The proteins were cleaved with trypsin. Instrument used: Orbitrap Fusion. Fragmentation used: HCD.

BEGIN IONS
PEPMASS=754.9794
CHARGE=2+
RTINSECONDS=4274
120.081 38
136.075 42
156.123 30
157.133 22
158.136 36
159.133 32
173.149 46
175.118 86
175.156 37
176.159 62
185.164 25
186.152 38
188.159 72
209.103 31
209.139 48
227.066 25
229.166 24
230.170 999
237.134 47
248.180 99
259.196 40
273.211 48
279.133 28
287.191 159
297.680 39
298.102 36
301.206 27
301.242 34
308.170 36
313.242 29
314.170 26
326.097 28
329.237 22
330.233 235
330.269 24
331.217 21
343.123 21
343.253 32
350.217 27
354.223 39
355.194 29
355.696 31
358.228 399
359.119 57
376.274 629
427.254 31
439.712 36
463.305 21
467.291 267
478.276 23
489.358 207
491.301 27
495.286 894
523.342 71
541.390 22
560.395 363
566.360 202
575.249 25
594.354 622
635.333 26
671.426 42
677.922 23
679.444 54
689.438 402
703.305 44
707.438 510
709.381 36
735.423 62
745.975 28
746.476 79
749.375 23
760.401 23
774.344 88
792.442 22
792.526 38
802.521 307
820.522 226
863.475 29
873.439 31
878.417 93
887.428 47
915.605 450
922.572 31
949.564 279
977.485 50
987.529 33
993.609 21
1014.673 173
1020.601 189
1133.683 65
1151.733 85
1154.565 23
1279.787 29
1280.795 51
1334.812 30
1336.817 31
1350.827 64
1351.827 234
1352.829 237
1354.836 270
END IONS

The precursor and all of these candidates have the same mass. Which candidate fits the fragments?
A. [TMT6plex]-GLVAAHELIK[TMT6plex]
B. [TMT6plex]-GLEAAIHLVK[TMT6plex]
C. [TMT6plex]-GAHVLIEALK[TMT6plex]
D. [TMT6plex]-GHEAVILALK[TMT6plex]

C

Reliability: 99%
Fragment assignments: 376.27 (y_1) | 489.36 (y_2) | 560.40 (y_3) | 689.44 (y_4) | 802.52 (y_5) | 915.61 (y_6) | 1014.67 (y_7) | 1151.73 (y_8) | 287.19 (b_1) | 358.23 (b_2) | 495.29 (b_3) | 594.35 (b_4) | 707.44 (b_5) | 354.22 (b_5²⁺) | 820.52 (b_6) | 949.56 (b_7) | 1020.60 (b_8) | 1133.68 (b_9) | 671.43 (y_4-H2O) | 259.20 (a_1) | 330.23 (a_2) | 467.29 (a_3) | 566.36 (a_4) | 679.44 (a_5) | 792.53 (a_6) | 745.98 (prec-H2O²⁺) | 209.10 (internal AH) | 209.14 (internal HV-CO) | 237.13 (internal HV) | 308.17 (internal AHV) | 314.17 (internal IEA) | 350.22 (internal HVL) | 427.25 (internal LIEA) | 463.31 (internal HVLI) | 230.17 (whole tag)